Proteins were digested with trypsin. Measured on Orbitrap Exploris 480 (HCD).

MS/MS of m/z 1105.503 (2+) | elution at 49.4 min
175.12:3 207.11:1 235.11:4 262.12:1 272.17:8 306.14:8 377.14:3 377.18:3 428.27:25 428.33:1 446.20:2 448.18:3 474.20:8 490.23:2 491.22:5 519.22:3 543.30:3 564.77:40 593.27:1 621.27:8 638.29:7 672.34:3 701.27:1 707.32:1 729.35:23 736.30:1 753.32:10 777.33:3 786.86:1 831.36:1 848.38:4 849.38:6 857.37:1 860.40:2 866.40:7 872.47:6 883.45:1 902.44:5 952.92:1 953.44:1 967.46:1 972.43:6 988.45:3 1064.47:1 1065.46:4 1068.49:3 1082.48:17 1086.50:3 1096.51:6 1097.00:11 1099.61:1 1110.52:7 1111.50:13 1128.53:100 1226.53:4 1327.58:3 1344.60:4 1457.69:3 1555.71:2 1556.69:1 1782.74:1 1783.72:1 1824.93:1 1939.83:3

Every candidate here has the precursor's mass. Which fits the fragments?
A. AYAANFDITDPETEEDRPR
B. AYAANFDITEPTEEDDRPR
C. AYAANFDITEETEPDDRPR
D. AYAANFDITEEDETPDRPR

Option A: AYAANFDITDPETEEDRPR.

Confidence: 99%
Fragment annotation: 1128.53 y9; 564.77 y9++; 428.27 y3; 729.35 y12++; 1082.48 b10; 1111.50 y9-NH3; 1097.00 p-NH3++; 753.32 b7; 474.20 b5-NH3; 306.14 b3; 272.17 y2; 621.27 b6-NH3; 866.40 b8; 1110.52 y9-H2O; 638.29 b6; 849.38 b8-NH3; 1096.51 p-H2O++; 902.44 y7; 491.22 b5; 1344.60 y11; 1226.53 y10-NH3; 235.11 b2; 1065.46 b10-NH3; 1327.58 y11-NH3; 672.34 y5; 448.18 ANFD internal; 1457.69 y12; 175.12 y1; 988.45 y17++; 543.30 y4; 377.18 b4; 377.14 NFD internal; 490.23 NFDI internal; 860.40 y14++; 736.30 b7-NH3; 207.11 a2; 701.27 PETEED internal; 1782.74 b16; 967.46 b9; 952.92 y16++; 786.86 y13++; 1064.47 b10-H2O; 262.12 NF internal